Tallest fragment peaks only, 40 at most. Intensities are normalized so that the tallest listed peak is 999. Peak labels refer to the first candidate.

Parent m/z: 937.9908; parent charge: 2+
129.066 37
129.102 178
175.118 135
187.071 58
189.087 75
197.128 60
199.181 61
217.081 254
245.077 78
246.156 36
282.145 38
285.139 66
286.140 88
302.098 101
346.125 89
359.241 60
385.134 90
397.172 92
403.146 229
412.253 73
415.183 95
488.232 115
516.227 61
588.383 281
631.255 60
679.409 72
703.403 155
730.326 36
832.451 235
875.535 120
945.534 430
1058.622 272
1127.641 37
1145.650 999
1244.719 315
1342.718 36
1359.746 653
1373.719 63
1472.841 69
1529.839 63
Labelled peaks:
175.118,y1
246.156,y2
359.241,y3
1244.719,y11
1359.746,y12
1472.841,y13
1529.839,y14
217.081,b2
346.125,b3
403.146,b4
516.227,b5
631.255,b6
1342.718,y12-NH3
385.134,b4-H2O
189.087,a2
488.232,a5
286.140,int GID
302.098,int DEG
415.183,int DEGI
Proposed sequence: TDEGIDISLLEDSKLAR (high, 98%)
Molecular formula: C79H135N21O31
Bond coverage: 8 of 16
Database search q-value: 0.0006
Residues whose order the peaks leave open: T1-D2, I7-K14

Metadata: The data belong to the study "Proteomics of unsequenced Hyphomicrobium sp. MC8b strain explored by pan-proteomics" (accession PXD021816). The origin of the sample is Hyphomicrobium sp. MC8b. Experimental condition: strain: MC8b; material: cells; medium: mineral minimal medium; time: exponential phase; genome: PRJEB40967. For digestion, trypsin was used. Instrument | Q Exactive HF.